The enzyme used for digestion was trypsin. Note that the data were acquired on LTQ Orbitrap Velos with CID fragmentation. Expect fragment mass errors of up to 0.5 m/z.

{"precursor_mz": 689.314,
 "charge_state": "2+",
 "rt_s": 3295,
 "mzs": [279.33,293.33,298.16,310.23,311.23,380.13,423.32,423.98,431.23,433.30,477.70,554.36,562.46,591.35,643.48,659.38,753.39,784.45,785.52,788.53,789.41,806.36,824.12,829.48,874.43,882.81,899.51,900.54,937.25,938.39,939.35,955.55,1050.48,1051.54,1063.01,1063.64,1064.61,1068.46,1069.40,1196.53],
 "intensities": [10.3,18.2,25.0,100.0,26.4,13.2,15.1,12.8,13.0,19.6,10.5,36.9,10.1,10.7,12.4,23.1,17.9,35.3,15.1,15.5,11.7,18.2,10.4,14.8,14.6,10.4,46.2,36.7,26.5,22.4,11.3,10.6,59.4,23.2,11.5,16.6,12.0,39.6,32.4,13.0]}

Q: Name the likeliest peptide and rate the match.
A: ESVYDTEMIKY
Estimated confidence: 0.99
Runners-up: n/a

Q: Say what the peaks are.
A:
- b3-H2O, 298.16
- y2, 310.23
- y3, 423.32
- y4, 554.36
- y6, 784.45
- y6 13C, 785.52
- b7-H2O, 806.36
- y7, 899.51
- b8, 955.55
- b9-H2O, 1050.48
- b9-H2O 13C, 1051.54
- b9, 1068.46
- b9 13C, 1069.40
- b10, 1196.53

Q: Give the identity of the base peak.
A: Peak m/z 310.23 -> y2: the last 2 residues (KY), charge 1+.

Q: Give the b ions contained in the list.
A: b8, b9 and b10.

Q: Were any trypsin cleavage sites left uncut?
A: 1, after K10.

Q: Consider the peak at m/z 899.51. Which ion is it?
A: Peak at m/z 899.51, assigned y7: the last 7 residues (DTEMIKY), charge 1+.